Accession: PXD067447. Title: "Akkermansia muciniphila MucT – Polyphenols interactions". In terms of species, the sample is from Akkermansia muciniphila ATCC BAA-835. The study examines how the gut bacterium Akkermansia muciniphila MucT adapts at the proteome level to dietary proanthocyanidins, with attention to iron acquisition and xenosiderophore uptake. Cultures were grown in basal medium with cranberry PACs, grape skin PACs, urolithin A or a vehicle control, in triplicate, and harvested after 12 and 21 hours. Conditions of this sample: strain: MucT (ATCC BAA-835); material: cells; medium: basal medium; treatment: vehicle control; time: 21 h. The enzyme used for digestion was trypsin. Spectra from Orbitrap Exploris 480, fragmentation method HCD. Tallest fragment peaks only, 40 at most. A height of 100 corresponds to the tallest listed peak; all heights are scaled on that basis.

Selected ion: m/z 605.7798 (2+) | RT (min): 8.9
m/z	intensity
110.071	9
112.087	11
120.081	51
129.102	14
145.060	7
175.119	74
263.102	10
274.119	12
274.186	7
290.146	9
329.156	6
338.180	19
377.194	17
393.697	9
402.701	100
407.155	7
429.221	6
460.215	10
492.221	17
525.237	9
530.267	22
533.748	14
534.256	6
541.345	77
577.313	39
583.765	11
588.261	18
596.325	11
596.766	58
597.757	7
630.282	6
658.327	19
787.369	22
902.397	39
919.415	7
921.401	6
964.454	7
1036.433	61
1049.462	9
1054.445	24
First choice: GSFDEQTRDR
ID confidence: probable
Lower-ranked matches: none in contention
Theoretical neutral mass: 1209.5374 Da
Precursor mass error: +6.3 ppm
Intensity explained: 68%
Cleavages seen: 6 of 9
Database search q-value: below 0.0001
Source protein: FtsX-like permease family protein (Amuc_0334, B2UMW7)
Protein positions: 115-124
Species: Akkermansia muciniphila
Precursor neutral mass: 1209.545 Da
Residues the ladder does not order: G1-S2, Q6-R8
Marked peaks:
175.119 y_1+
290.146 y_2+
338.180 y_5++
402.701 y_6++
919.415 y_7+
460.215 y_7++
533.748 y_8++
145.060 b_2+
407.155 b_4+
921.401 b_8+
1036.433 b_9+
429.221 y_3-NH3+
530.267 y_4-NH3+
658.327 y_5-NH3+
787.369 y_6-NH3+
393.697 y_6-H2O++
902.397 y_7-NH3+
1049.462 y_8-NH3+
525.237 y_8-NH3++
274.119 b_3-H2O+
596.766 prec-H2O++
263.102 int(FD)
112.087 imm. R-NH3
120.081 imm. F